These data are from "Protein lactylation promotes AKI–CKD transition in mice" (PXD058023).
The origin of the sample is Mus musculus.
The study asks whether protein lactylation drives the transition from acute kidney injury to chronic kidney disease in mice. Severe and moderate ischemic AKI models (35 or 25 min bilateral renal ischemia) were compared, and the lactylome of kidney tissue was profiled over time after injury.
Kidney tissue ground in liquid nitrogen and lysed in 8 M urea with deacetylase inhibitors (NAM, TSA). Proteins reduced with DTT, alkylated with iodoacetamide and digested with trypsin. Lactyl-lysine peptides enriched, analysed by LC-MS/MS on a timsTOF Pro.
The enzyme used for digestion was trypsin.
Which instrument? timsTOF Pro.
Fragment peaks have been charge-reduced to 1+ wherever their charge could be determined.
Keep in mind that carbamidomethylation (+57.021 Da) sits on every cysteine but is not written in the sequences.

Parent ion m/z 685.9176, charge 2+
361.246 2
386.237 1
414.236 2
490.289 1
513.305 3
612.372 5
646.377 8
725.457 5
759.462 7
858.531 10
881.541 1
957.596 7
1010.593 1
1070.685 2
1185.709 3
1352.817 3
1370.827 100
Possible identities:
* GKDIVVLGVEK[hydroxyisobutyryl]K (high)
Mods: hydroxyisobutyrylation on K11 | Molecular formula: C62H111N15O19 | Mass error: +1.9 ppm | Intensity explained: 97% | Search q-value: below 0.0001 | Protein: Proteasome subunit alpha type-7 (Psma7, Q9Z2U0) | Protein positions: 37-48 | Protein's organism: Mus musculus | Measured neutral mass: 1369.821 Da | Order not shown by the fragments: G1-K2, G8-V9, K11-K12
Ion assignments: 361.246 y(2) | 414.236 b(4) | 490.289 y(3) | 513.305 b(5) | 612.372 b(6) | 646.377 y(5) | 725.457 b(7) | 759.462 y(6) | 858.531 y(7) | 881.541 b(9) | 957.596 y(8) | 1010.593 b(10) | 1070.685 y(9) | 1185.709 y(10) | 1370.827 p